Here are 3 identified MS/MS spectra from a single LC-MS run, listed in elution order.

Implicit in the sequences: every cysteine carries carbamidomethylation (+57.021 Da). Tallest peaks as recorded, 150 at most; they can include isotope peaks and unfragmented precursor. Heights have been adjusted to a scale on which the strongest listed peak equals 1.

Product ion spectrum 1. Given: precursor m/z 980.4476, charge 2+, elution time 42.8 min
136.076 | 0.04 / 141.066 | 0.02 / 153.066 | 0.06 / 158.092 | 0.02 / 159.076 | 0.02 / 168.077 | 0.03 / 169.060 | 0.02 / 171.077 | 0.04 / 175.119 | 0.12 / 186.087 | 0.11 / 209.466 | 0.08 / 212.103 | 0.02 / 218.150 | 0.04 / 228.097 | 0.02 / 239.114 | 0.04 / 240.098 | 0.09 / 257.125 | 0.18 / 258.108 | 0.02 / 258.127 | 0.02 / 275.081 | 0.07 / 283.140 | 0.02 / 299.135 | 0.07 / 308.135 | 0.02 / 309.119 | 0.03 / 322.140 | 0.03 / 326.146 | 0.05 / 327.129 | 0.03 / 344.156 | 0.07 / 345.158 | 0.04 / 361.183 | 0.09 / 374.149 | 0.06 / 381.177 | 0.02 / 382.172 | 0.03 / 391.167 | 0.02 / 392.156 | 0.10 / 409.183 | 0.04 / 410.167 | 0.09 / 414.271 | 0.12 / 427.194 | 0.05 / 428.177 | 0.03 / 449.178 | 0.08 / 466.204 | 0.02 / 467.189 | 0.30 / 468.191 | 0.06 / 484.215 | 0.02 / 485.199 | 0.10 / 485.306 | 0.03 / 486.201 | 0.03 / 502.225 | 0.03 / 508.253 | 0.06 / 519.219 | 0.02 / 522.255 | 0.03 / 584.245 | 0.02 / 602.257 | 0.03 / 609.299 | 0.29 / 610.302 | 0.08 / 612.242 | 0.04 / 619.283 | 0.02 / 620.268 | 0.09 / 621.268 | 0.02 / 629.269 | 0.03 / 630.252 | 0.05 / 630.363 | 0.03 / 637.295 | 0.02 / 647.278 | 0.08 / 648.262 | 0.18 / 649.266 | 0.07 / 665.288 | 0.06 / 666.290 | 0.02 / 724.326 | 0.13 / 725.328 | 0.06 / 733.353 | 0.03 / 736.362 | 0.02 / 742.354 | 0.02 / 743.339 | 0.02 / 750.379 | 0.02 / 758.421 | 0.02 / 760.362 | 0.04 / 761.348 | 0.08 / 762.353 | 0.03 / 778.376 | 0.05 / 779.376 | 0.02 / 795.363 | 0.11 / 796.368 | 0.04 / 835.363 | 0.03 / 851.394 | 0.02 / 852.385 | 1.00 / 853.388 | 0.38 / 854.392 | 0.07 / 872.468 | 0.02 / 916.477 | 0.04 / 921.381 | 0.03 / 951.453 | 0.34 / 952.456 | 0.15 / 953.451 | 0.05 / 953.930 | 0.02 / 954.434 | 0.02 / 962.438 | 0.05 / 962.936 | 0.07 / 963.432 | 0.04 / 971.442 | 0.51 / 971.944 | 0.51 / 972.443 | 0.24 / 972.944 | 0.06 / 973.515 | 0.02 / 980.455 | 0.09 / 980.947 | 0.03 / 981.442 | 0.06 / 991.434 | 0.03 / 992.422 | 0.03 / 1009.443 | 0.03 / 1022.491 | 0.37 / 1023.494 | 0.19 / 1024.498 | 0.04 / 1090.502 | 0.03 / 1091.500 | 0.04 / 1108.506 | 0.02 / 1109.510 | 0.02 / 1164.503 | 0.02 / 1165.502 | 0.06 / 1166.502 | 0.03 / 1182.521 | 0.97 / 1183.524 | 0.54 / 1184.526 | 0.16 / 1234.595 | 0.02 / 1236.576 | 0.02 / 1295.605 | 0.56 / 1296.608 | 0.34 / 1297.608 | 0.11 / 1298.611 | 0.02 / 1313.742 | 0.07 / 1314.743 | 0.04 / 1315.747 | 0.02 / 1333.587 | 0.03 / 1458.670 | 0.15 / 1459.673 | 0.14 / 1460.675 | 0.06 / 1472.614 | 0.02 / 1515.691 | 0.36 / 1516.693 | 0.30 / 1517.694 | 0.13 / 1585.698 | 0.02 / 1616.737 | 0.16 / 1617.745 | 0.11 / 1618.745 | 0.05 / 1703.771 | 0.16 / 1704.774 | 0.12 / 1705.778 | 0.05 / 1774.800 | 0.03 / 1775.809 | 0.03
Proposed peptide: QGASTGYICAVGADTFGER
Probability correct: 0.99
Explained intensity: 81% | Bonds covered: 16 of 18 | Organism: Cupriavidus necator
Identified fragments: 136.076 is imm. Y; 141.066 is int(AS-H2O); 158.092 is a2; 159.076 is int(AS); 168.077 is b2-H2O; 169.060 is b2-NH3; 175.119 is y1; 186.087 is b2; 239.114 is b3-H2O; 240.098 is b3-NH3; 257.125 is b3; 258.127 is b3 13C; 322.140 is int(TGY); 326.146 is b4-H2O; 327.129 is b4-NH3; 344.156 is b4; 345.158 is int(ICA); 361.183 is y3; 427.194 is b5-H2O; 428.177 is b5-NH3; 484.215 is b6-H2O; 485.199 is b6-NH3; 486.201 is b6-NH3 13C; 502.225 is b6; 508.253 is y4; 609.299 is y5; 610.302 is y5 13C; 637.295 is a7; 647.278 is b7-H2O; 648.262 is b7-NH3; 649.266 is b7-NH3 13C; 665.288 is b7; 666.290 is b7 13C; 724.326 is y6; 725.328 is y6 13C; 750.379 is a8; 760.362 is b8-H2O; 761.348 is b8-NH3; 762.353 is b8-NH3 13C; 778.376 is b8; 779.376 is b8 13C; 795.363 is y7; 796.368 is y7 13C; 835.363 is y8-NH3; 852.385 is y8; 853.388 is y8 13C; 854.392 is y8 13C2; 921.381 is b9-NH3; 951.453 is y9; 952.456 is y9 13C; 971.442 is prec-H2O^2; 971.944 is prec-H2O^2 13C; 972.443 is prec-H2O^2 13C2; 972.944 is prec-H2O^2 13C3; 981.442 is a10; 991.434 is b10-H2O; 992.422 is b10-NH3; 1009.443 is b10; 1022.491 is y10; 1023.494 is y10 13C; 1024.498 is y10 13C2; 1090.502 is b11-H2O; 1091.500 is b11-H2O 13C; 1108.506 is b11; 1109.510 is b11 13C; 1164.503 is y11-H2O; 1165.502 is y11-NH3; 1166.502 is y11-NH3 13C; 1182.521 is y11; 1183.524 is y11 13C; 1184.526 is y11 13C2; 1236.576 is b13; 1295.605 is y12; 1296.608 is y12 13C; 1297.608 is y12 13C2; 1298.611 is y12 13C3; 1333.587 is b14-H2O; 1458.670 is y13; 1459.673 is y13 13C; 1460.675 is y13 13C2; 1515.691 is y14; 1516.693 is y14 13C; 1517.694 is y14 13C2; 1616.737 is y15; 1617.745 is y15 13C; 1618.745 is y15 13C2; 1703.771 is y16; 1704.774 is y16 13C; 1705.778 is y16 13C2; 1774.800 is y17; 1775.809 is y17 13C

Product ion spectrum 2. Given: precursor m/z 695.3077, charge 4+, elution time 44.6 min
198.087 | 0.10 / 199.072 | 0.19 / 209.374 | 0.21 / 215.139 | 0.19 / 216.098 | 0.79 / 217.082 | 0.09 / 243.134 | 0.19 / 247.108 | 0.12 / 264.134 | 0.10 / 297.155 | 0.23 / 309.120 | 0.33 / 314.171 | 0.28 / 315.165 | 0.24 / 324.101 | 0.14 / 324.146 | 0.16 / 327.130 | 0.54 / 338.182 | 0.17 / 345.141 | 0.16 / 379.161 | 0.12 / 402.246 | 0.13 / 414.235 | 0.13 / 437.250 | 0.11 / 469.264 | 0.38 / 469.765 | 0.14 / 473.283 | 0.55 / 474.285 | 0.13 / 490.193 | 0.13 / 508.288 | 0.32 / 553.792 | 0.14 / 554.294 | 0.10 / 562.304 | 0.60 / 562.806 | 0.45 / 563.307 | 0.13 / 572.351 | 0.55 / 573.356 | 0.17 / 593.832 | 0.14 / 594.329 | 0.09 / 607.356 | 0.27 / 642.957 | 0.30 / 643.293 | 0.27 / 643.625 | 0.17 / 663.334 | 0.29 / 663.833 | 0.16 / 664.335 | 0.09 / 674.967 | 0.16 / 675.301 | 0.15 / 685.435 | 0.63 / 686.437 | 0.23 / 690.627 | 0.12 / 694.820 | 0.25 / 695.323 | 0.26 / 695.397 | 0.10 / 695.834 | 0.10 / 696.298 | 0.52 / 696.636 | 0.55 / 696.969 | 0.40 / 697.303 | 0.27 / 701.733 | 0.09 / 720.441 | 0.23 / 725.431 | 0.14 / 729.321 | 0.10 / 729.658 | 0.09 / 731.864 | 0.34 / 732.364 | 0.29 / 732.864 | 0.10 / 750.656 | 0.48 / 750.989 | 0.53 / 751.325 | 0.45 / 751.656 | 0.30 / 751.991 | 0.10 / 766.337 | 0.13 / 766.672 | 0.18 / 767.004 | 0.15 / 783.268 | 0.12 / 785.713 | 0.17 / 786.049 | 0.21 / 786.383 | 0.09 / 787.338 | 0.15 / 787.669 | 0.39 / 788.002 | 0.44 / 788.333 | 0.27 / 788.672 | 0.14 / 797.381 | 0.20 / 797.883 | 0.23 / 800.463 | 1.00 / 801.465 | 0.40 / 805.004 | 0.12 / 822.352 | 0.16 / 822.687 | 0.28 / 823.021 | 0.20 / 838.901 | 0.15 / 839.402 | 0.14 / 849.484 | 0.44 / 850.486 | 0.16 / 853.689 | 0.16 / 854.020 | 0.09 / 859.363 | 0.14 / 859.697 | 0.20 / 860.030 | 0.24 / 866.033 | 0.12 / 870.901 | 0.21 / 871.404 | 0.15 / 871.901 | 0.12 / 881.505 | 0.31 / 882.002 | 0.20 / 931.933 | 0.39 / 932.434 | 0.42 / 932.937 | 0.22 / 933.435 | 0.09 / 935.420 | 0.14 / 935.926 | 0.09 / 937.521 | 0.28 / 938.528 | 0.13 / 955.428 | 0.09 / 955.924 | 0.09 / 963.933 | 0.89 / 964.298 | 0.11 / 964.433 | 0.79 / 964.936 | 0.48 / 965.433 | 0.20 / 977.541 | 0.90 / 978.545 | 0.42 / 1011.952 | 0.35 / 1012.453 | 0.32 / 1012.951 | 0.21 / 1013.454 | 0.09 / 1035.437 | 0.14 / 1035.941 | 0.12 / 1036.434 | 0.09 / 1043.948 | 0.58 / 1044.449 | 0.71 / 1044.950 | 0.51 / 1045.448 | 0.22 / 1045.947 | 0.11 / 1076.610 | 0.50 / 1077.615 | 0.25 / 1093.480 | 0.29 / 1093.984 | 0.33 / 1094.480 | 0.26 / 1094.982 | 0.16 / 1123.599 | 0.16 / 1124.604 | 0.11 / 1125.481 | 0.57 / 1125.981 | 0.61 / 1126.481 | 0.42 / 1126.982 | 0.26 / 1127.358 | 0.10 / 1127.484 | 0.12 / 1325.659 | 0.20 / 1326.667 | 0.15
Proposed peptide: ALESQYCGEM(ox)MHSDWHDLVANIR
Probability correct: 0.90
Alternatives: ALESQYCGEMM(ox)HSDWHDLVANIR (0.10)
The site of the modification is ambiguous.
Explained intensity: 65% | Bonds covered: 16 of 22 | Organism: Cupriavidus necator
Identified fragments (top candidate): 198.087 is int(SQ-H2O); 199.072 is int(ES-H2O); 215.139 is int(LE-CO); 216.098 is int(SQ); 217.082 is int(ES); 243.134 is int(LE); 314.171 is b3; 324.101 is int(YC); 324.146 is int(WH); 327.130 is int(ESQ-H2O); 345.141 is int(ESQ); 379.161 is int(SQY); 402.246 is y3; 469.264 is y8^2; 469.765 is y8^2 13C; 473.283 is y4; 474.285 is y4 13C; 553.792 is y9-NH3^2; 554.294 is y9-NH3^2 13C; 562.304 is y9^2; 562.806 is y9^2 13C; 563.307 is y9^2 13C2; 572.351 is y5; 573.356 is y5 13C; 642.957 is y16^3; 643.293 is y16^3 13C; 643.625 is y16^3 13C2; 663.334 is y11^2; 663.833 is y11^2 13C; 664.335 is y11^2 13C2; 685.435 is y6; 686.437 is y6 13C; 731.864 is y12^2; 732.364 is y12^2 13C; 732.864 is y12^2 13C2; 750.656 is y18^3; 750.989 is y18^3 13C; 751.325 is y18^3 13C2; 751.656 is y18^3 13C3; 797.381 is y13^2; 797.883 is y13^2 13C; 800.463 is y7; 801.465 is y7 13C; 822.352 is y20^3; 822.687 is y20^3 13C; 823.021 is y20^3 13C2; 838.901 is y14-CH4SO^2; 839.402 is y14-CH4SO^2 13C; 870.901 is y14^2; 871.404 is y14^2 13C; 871.901 is y14^2 13C2; 931.933 is y16-CH4SO^2; 932.434 is y16-CH4SO^2 13C; 932.937 is y16-CH4SO^2 13C2; 933.435 is y16-CH4SO^2 13C3; 935.420 is y15^2; 935.926 is y15^2 13C; 937.521 is y8; 938.528 is y8 13C; 963.933 is y16^2; 964.433 is y16^2 13C; 964.936 is y16^2 13C2; 965.433 is y16^2 13C3; 1011.952 is y17-CH4SO^2; 1012.453 is y17-CH4SO^2 13C; 1012.951 is y17-CH4SO^2 13C2; 1013.454 is y17-CH4SO^2 13C3; 1035.437 is y17-NH3^2; 1035.941 is y17-NH3^2 13C; 1036.434 is y17-NH3^2 13C2; 1043.948 is y17^2; 1044.449 is y17^2 13C; 1044.950 is y17^2 13C2; 1045.448 is y17^2 13C3; 1093.480 is y18-CH4SO^2; 1093.984 is y18-CH4SO^2 13C; 1094.480 is y18-CH4SO^2 13C2; 1094.982 is y18-CH4SO^2 13C3; 1123.599 is y9; 1124.604 is y9 13C; 1125.481 is y18^2; 1125.981 is y18^2 13C; 1126.481 is y18^2 13C2; 1126.982 is y18^2 13C3; 1325.659 is y11; 1326.667 is y11 13C
Further peaks fit a co-eluting peptide: VSQVQELVAVYR, charge 2, m/z 695.89; its peaks: 315.165 is b3; 338.182 is y2; 414.235 is b4; 437.250 is y3; 508.288 is y4; 607.356 is y5; 720.441 is y6; 849.484 is y7; 977.541 is y8; 1076.610 is y9

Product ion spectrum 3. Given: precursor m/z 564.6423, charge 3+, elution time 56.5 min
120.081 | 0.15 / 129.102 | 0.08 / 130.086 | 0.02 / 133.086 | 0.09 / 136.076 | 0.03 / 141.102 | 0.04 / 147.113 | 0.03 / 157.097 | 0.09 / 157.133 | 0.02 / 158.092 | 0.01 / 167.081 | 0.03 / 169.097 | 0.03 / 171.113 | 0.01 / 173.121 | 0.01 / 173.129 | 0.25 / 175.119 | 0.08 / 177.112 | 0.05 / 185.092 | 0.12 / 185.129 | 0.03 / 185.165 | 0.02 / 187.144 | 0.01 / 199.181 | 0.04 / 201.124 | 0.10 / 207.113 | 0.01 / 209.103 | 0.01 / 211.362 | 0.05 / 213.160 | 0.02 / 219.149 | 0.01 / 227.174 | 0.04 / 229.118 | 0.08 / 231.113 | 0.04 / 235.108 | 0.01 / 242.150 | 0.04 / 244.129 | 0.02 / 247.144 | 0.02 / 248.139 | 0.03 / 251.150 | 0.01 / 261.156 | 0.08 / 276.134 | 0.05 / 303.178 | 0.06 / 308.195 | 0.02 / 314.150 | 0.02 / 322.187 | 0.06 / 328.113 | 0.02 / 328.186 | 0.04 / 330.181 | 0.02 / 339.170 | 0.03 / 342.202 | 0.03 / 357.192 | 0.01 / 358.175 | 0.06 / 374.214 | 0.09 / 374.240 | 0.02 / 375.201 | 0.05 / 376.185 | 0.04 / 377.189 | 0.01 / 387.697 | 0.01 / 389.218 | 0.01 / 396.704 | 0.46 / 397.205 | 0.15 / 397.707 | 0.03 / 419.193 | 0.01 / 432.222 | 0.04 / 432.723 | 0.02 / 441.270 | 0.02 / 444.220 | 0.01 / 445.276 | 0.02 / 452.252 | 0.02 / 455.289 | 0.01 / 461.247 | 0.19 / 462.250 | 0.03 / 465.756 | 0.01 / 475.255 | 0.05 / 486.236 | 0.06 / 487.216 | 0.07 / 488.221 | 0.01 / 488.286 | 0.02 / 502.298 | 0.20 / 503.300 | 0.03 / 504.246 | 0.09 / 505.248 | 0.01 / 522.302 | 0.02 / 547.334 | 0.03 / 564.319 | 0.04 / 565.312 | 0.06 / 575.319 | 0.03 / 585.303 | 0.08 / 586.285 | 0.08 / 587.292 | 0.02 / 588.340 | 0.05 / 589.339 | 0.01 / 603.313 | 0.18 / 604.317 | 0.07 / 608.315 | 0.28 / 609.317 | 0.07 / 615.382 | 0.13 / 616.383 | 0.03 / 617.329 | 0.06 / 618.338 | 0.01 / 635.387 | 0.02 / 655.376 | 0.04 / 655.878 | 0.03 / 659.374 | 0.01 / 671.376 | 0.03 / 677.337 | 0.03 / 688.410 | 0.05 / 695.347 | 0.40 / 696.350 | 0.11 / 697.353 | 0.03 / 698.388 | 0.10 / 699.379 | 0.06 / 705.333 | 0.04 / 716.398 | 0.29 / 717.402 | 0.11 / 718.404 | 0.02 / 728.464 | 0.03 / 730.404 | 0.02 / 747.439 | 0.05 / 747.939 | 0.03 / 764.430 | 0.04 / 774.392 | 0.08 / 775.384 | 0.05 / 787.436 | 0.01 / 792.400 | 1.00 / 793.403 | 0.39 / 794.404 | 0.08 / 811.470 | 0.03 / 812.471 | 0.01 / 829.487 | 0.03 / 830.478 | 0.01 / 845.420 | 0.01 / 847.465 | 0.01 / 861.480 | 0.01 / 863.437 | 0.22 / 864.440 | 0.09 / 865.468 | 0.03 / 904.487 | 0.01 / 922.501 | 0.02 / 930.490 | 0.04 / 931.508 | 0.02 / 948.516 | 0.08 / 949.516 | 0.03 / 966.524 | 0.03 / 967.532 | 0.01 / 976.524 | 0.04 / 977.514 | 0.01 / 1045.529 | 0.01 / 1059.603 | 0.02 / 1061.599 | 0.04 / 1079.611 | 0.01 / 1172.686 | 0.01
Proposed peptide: QFVEVLIAPSFSAGAR
Probability correct: 0.99
Explained intensity: 70% | Bonds covered: 13 of 15 | Organism: Cupriavidus necator
Identified fragments: 120.081 is imm. F; 141.102 is int(AP-CO); 157.097 is int(PS-CO); 157.133 is int(IA-CO); 158.092 is y1-NH3; 167.081 is int(PS-H2O); 169.097 is int(AP); 175.119 is y1; 185.092 is int(PS); 185.129 is int(IA); 185.165 is int(VL-CO); 199.181 is int(LI-CO); 207.113 is int(SF-CO); 213.160 is int(VL); 219.149 is int(FV-CO); 227.174 is int(LI); 229.118 is int(VE); 235.108 is int(SF); 247.144 is int(FV); 248.139 is a2; 276.134 is b2; 303.178 is y3; 328.186 is int(VEV); 339.170 is y7-H2O^2; 342.202 is int(EVL); 357.192 is b3-H2O; 358.175 is b3-NH3; 374.214 is y4; 375.201 is b3; 376.185 is int(FVE); 377.189 is int(FVE) 13C; 387.697 is y8-H2O^2; 396.704 is y8^2; 397.205 is y8^2 13C; 397.707 is y8^2 13C2; 419.193 is int(PSFS); 432.222 is y9^2; 432.723 is y9^2 13C; 441.270 is int(VEVL); 444.220 is y5-NH3; 455.289 is int(EVLI); 461.247 is y5; 462.250 is y5 13C; 475.255 is int(FVEV); 486.236 is b4-H2O; 487.216 is b4-NH3; 488.221 is b4-NH3 13C; 504.246 is b4; 505.248 is b4 13C; 575.319 is a5; 585.303 is b5-H2O; 586.285 is b5-NH3; 587.292 is b5-NH3 13C; 603.313 is b5; 604.317 is b5 13C; 608.315 is y6; 609.317 is y6 13C; 677.337 is y7-H2O; 695.347 is y7; 696.350 is y7 13C; 697.353 is y7 13C2; 698.388 is b6-H2O; 716.398 is b6; 717.402 is b6 13C; 718.404 is b6 13C2; 774.392 is y8-H2O; 792.400 is y8; 793.403 is y8 13C; 794.404 is y8 13C2; 811.470 is b7-H2O; 812.471 is b7-H2O 13C; 829.487 is b7; 845.420 is y9-H2O; 863.437 is y9; 864.440 is y9 13C; 976.524 is y10
Further peaks fit a co-eluting peptide: TVLAHLETTIIGALNK, charge 3, m/z 565.33; its peaks: 147.113 is y1; 201.124 is b2; 261.156 is y2; 374.240 is y3; 445.276 is y4; 502.298 is y5; 522.302 is b5; 615.382 is y6; 635.387 is b6; 728.464 is y7; 764.430 is b7; 966.524 is b9; 1059.603 is y10; 1079.611 is b10; 1172.686 is y11

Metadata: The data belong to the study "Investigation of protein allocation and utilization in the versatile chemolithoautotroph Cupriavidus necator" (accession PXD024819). Biological source: Cupriavidus necator H16. Conditions of this sample: strain: H16 (DSM 428); genome: GCA_000009285.2; material: whole cells; setting: chemostat steady state; medium: minimal medium, ammonium limitation (fructose carbon source); dilution rate: 0.20 per hour. Digestion: trypsin. Data were collected with HCD fragmentation on Q Exactive HF.